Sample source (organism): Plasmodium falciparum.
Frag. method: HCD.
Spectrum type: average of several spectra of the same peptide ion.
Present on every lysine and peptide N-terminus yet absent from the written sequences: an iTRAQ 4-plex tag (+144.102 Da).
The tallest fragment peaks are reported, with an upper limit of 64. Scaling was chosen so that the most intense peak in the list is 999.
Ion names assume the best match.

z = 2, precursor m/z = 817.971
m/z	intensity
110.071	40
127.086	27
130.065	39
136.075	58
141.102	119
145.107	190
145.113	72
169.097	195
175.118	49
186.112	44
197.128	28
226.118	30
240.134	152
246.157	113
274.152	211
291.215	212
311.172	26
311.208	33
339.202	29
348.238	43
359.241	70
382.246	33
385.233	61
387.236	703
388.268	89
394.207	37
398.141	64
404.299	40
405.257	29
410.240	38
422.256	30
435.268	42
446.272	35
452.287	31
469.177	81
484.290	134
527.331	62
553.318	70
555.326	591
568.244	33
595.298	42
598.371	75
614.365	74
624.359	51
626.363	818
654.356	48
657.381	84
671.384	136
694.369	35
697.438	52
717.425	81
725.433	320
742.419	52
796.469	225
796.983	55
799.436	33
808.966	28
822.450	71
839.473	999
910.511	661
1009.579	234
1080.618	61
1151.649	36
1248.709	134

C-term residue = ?
That is arginine (R).

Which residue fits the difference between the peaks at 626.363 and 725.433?
Between the peaks lies a gap of 99.070, matching valine (V), for which the residue mass is 99.068.

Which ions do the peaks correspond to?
[(175.12, "y1 +R"), (246.16, "y2 +A"), (359.24, "y3 +L"), (446.27, "y4 +S"), (614.37, "y6 +PA"), (671.38, "y7 +G"), (742.42, "y8 +A"), (839.47, "y9 +P"), (910.51, "y10 +A"), (1009.58, "y11 +V"), (1080.62, "y12 +A"), (1151.65, "y13 +A"), (1248.71, "y14 +P"), (274.15, "b1 +E"), (387.24, "b2 +L"), (484.29, "b3 +P"), (555.33, "b4 +A"), (626.36, "b5 +A"), (725.43, "b6 +V"), (796.47, "b7 +A"), (654.36, "y7-NH3"), (822.45, "y9-NH3"), (527.33, "a4"), (598.37, "a5"), (697.44, "a6"), (808.97, "precursor-H2O++"), (141.10, "int(PA-CO)"), (169.10, "int(PA)"), (226.12, "int(PAG)"), (240.13, "int(PAA)"), (339.20, "int(PAAV)"), (394.21, "int(PAGPA)"), (410.24, "int(PAAVA)"), (145.11, "whole tag")]

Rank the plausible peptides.
ELPAAVAPAGPASLAR - 0.99

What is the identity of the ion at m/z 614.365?
m/z 614.365 is y6: the last 6 residues (PASLAR), charge 1+.

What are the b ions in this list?
b1, b2, b3, b4, b5, b6 and b7.

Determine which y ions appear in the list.
y1, y2, y3, y4, y6, y7, y8, y9, y10, y11, y12, y13 and y14.